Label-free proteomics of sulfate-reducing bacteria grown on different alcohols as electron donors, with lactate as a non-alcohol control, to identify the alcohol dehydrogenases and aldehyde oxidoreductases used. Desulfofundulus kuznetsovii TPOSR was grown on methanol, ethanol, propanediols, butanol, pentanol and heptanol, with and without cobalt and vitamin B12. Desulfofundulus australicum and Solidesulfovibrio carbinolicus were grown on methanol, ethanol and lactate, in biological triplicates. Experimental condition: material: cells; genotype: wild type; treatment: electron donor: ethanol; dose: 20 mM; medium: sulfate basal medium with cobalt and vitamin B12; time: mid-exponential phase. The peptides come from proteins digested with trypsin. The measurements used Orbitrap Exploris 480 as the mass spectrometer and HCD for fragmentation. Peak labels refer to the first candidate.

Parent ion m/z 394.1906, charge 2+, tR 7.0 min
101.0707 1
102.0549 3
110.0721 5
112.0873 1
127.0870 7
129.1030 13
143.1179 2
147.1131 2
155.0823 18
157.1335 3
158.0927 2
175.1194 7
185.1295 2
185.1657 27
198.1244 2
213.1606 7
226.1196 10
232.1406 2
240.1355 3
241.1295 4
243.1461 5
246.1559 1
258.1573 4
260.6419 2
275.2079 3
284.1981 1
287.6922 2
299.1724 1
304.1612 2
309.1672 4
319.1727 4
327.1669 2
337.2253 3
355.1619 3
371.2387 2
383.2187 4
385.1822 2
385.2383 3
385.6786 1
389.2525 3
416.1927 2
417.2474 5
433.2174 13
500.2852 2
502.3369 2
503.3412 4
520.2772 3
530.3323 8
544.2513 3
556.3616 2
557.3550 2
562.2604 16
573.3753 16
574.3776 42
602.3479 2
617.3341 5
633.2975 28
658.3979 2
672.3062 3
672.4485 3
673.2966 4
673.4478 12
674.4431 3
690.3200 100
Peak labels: 175.1194 [y1+], 232.1406 [y2+], 319.1727 [y3+], 433.2174 [y4+], 562.2604 [y5+], 633.2975 [y6+], 690.3200 [y7+], 155.0823 [b2+], 226.1196 [b3+], 355.1619 [b4+], 158.0927 [y1-NH3+], 416.1927 [y4-NH3+], 544.2513 [y5-H2O+], 672.3062 [y7-H2O+], 673.2966 [y7-NH3+], 127.0870 [a2+], 198.1244 [a3+], 327.1669 [a4+], 385.1822 [parent-H2O++], 385.6786 [parent-NH3++], 102.0549 [imm E], 112.0873 [imm R-NH3]
Proposed peptides:
1. PGAENSGR, 0.99
Modifications: none | Molecular formula: C30H50N12O13 | Explained intensity: 51% | Bonds covered: 7 of 7 | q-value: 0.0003 | Source protein: (4Fe-4S)-binding protein (C3Y92_04245, A0A4V0YQJ2) | Location: 140-147 | Residues the ladder does not order: none